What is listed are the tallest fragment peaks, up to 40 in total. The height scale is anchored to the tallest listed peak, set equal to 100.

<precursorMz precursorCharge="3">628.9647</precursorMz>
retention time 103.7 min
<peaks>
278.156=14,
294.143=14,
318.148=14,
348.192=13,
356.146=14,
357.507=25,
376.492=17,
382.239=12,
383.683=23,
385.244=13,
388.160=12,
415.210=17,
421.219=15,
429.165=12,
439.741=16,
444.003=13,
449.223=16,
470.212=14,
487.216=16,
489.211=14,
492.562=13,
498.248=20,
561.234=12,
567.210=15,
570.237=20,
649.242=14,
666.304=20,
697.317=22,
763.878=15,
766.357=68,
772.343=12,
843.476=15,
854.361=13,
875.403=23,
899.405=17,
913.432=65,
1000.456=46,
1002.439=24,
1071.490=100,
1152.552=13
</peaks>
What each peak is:
m/z 278.156: y2
m/z 415.210: y3
m/z 766.357: y6
m/z 383.683: y6^2
m/z 913.432: y7
m/z 1000.456: y8
m/z 1071.490: y9
m/z 1152.552: y10-18
m/z 570.237: b5-17
m/z 697.317: b6-18
m/z 388.160: internal YSH
m/z 489.211: internal TYSH
Proposed peptide: TEENLQVASFTYSHMK, 0.90
PTMs: none
Chemical formula: C82H125N21O28S
Precursor error: -0.0 ppm
Intensity explained: 48%
Residues whose order the peaks leave open: T1-V7, T11-S13, M15-K16

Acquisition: The digesting enzyme was trypsin. Mass spectrometer used: timsTOF Pro.